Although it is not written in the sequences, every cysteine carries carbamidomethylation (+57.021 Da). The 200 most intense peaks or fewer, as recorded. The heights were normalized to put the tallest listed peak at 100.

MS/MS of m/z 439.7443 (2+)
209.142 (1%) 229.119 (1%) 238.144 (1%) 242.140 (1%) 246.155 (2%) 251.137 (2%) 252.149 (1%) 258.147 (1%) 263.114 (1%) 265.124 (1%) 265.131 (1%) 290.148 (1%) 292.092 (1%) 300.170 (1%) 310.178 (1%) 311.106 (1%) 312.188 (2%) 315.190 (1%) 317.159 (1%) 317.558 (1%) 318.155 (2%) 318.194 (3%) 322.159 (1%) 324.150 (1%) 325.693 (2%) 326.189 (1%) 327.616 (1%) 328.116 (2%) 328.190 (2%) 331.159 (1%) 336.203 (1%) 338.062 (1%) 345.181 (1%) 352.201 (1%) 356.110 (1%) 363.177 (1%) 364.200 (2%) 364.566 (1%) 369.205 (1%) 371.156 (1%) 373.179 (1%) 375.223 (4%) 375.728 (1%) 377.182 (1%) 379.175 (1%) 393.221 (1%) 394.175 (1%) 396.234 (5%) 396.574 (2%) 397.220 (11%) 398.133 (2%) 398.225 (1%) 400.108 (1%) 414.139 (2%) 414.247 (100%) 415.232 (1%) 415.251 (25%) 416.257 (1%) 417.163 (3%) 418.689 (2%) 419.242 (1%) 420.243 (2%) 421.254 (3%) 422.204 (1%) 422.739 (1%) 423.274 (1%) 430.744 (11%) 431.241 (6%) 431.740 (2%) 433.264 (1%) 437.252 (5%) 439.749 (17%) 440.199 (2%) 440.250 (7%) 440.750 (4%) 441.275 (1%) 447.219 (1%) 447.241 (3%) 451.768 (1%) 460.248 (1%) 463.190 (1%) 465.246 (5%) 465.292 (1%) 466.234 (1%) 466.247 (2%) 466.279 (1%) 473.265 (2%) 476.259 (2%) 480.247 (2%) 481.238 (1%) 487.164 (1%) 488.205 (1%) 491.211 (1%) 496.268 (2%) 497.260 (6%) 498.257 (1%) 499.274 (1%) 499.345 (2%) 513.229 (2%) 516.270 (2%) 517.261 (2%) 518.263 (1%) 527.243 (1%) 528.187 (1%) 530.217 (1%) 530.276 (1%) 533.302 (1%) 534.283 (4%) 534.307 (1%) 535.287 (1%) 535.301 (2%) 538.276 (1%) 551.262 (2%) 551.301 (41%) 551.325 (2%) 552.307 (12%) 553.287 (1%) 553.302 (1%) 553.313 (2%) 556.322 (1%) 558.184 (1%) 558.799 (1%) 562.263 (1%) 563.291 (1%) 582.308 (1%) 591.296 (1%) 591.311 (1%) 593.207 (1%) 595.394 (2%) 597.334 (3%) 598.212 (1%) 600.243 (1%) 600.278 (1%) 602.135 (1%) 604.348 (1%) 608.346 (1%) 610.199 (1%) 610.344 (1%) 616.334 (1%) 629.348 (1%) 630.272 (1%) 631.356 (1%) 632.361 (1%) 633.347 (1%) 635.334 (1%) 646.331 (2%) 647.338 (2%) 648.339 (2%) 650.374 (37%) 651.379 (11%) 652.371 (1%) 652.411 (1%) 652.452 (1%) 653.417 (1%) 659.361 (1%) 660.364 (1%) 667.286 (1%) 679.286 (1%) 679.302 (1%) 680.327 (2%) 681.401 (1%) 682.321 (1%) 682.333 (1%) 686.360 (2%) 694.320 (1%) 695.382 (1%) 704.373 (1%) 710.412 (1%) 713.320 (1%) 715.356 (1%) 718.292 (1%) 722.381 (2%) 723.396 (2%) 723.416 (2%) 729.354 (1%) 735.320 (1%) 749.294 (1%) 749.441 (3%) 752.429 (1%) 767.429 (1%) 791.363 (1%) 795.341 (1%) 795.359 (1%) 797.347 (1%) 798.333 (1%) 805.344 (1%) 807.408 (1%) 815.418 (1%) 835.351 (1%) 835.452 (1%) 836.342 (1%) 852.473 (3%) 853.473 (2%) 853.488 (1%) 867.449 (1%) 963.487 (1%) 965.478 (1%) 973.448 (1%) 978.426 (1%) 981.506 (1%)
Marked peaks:
- 414.247: y4
- 551.301: y5
- 650.374: y6
- 415.251: y4 isotope
- 439.749: p++
- 552.307: y5 isotope
- 397.220: y4-NH3
- 430.744: p-H2O++
- 651.379: y6 isotope
- 440.250: p++ isotope
- 396.234: y4-H2O
- 465.246: b4
- 437.252: a4
- 375.223: y7++
- 534.283: y5-NH3
- 440.750: p++ 2nd isotope
- 749.441: y7
- 447.241: b4-H2O
- 325.693: y6++
- 328.190: b3
- 466.247: b4 isotope
- 246.155: y2
- 686.360: b7-H2O
- 553.313: y5 2nd isotope
- 398.225: y4-NH3 isotope
- 229.119: b2
- 300.170: y3-NH3
- 336.203: internal-VVH
- 310.178: b3-H2O
- 704.373: b7
- 416.257: y4 2nd isotope
- 535.287: y5-NH3 isotope
- 375.728: y7++ isotope
- 633.347: b6
Proposed peptide: EVVHPAAR (fairly high)
Calculated monoisotopic mass: 877.4770 Da
Precursor error: -3.4 ppm
Explained intensity: 59%
Bonds covered: 6 of 7
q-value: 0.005
Measured neutral mass: 877.474 Da
Cleavage: one end was not made by the enzyme

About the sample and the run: Species of origin: Adineta vaga. The sample: material: whole animal soluble protein extract. Digestion was done with trypsin. Recorded on timsTOF Pro.